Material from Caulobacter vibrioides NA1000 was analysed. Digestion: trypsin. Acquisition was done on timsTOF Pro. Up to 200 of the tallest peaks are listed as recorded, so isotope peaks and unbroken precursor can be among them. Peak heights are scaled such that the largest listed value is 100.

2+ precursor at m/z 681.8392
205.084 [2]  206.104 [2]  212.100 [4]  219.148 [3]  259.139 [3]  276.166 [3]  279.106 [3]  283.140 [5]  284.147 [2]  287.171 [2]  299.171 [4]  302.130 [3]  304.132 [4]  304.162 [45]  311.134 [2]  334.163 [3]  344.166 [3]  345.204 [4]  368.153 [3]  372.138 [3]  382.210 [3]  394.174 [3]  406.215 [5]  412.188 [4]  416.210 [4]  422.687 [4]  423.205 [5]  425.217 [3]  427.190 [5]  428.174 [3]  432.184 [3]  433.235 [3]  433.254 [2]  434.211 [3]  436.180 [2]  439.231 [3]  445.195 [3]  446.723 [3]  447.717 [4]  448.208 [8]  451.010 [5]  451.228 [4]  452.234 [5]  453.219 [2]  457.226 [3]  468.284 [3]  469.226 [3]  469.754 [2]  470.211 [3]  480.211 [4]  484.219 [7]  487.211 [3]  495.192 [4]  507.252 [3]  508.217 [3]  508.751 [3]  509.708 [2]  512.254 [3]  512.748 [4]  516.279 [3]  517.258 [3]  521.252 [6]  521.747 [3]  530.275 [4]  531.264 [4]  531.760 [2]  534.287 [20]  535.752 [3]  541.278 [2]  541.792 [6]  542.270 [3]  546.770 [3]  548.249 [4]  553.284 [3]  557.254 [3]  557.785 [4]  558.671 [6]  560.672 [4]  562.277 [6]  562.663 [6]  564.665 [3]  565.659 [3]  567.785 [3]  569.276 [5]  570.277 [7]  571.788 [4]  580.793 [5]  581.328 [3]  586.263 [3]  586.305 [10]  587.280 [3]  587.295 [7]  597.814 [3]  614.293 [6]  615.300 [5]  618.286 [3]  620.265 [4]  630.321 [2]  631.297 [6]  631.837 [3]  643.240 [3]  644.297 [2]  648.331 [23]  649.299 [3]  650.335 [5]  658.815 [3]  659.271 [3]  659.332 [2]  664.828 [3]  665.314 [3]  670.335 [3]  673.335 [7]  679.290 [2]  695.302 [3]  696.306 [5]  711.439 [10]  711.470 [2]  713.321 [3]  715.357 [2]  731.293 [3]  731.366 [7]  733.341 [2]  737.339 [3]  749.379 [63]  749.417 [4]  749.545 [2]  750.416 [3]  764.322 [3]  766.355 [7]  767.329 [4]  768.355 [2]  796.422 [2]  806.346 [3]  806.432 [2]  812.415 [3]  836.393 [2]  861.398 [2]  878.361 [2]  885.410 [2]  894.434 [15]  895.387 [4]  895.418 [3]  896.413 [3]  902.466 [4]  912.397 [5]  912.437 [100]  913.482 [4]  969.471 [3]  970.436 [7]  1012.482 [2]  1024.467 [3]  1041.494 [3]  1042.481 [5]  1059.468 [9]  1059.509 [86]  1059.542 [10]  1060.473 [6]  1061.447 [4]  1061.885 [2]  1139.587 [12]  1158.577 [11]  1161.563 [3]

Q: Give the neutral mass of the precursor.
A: 1361.664 Da, from (m/z − 1.00728) × 2.

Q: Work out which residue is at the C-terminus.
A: Lysine, i.e. K.

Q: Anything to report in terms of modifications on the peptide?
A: None to report.

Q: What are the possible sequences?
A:
- GFVFYTNTQSAK (99%)

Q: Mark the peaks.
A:
y8	912.437
y9	1059.509
y7	749.379
b3	304.162
y6	648.331
y5	534.287
y8-18	894.434
y10	1158.577
y8-17^2+	448.208
prec-17^2+	673.335
y7-18	731.366
b5	614.293
y9-18^2+	521.252
y6-17	631.297
y9-17	1042.481
b5 M+1	615.300
b4	451.228
int(YTNT)	480.211
y4-17	416.210
y8-18^2+	447.717
int(FYT)	412.188
y5-17	517.258
y9-18	1041.494
y4	433.235
y5-18	516.279
int(FYT-18)	394.174
y8-17	895.418
a3	276.166
y6-18	630.321
y3-18	287.171

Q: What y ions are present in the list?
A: y4, y5, y6, y7, y8, y9 and y10.

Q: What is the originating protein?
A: Pyridoxine/pyridoxamine 5'-phosphate oxidase (pdxH, B8H292), residues 82 to 93.